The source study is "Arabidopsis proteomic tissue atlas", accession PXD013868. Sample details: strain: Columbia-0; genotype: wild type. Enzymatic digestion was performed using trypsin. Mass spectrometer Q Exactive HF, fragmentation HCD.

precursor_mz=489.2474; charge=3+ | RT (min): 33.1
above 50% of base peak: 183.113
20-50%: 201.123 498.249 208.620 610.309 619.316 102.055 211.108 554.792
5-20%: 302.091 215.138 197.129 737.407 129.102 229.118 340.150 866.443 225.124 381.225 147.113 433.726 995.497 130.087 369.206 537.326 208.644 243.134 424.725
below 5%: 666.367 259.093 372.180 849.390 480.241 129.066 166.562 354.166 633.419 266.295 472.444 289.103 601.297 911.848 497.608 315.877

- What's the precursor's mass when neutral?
  Multiplying (m/z − 1.00728) by 3 gives a neutral mass of 1464.720 Da.

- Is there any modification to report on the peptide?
  Nope.

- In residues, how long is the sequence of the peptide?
  Residue count: 12.

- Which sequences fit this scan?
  {"EVELEEAERPHK": 0.99}

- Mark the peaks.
  102.055: a1+ | 129.102: y1-H2O+ | 130.087: y1-NH3+ | 147.113: y1+ | 201.123: a2+ | 211.108: b2-H2O+ | 215.138: internal-EL-CO | 225.124: internal-EL-H2O | 229.118: b2+ | 243.134: internal-EL | 259.093: internal-EE | 340.150: b3-H2O+ | 369.206: y6++ | 381.225: y3+ | 424.725: y7-H2O++ | 433.726: y7++ | 498.249: y8++ | 537.326: y4+ | 554.792: y9++ | 610.309: y10-H2O++ | 619.316: y10++ | 666.367: y5+ | 737.407: y6+ | 866.443: y7+ | 995.497: y8+

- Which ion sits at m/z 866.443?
  That's y7+ at m/z 866.443, in other words the last 7 residues (EAERPHK), charge 1+.

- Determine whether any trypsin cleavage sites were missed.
  Zero missed sites.